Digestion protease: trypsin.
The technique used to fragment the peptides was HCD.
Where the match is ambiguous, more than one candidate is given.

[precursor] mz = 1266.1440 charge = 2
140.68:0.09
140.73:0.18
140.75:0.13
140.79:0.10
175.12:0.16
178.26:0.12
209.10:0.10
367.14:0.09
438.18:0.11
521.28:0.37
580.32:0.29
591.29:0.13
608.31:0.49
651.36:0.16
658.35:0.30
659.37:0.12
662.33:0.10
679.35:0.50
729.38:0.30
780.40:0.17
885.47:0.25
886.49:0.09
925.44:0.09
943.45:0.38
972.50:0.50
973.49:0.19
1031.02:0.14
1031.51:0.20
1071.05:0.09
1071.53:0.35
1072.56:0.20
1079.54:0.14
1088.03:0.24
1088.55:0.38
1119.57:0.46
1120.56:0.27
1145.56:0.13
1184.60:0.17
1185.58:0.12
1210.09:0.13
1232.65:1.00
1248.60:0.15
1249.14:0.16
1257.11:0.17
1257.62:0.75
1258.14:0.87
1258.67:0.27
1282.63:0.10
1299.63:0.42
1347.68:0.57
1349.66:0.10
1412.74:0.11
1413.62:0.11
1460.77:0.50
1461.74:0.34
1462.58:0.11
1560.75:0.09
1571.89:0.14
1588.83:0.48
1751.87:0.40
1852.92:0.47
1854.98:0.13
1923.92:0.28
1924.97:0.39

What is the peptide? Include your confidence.
LKDNHATYQLDLFSGVAHGFAAR
ID confidence: 0.99

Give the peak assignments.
{"175.12": "y1", "209.10": "int(HA)", "521.28": "y5", "580.32": "a5", "591.29": "b5-NH3", "608.31": "b5", "651.36": "a6", "658.35": "y6", "662.33": "b6-NH3", "679.35": "b6", "729.38": "y7", "780.40": "b7", "885.47": "y9", "925.44": "b8-H2O", "943.45": "b8", "972.50": "y10", "1031.02": "y19^2+", "1071.53": "b9", "1079.54": "y20-NH3^2+", "1088.03": "y20^2+", "1119.57": "y11", "1145.56": "y21^2+", "1184.60": "b10", "1232.65": "y12", "1257.62": "precursor-NH3^2+", "1299.63": "b11", "1347.68": "y13", "1412.74": "b12", "1460.77": "y14", "1588.83": "y15", "1751.87": "y16", "1852.92": "y17"}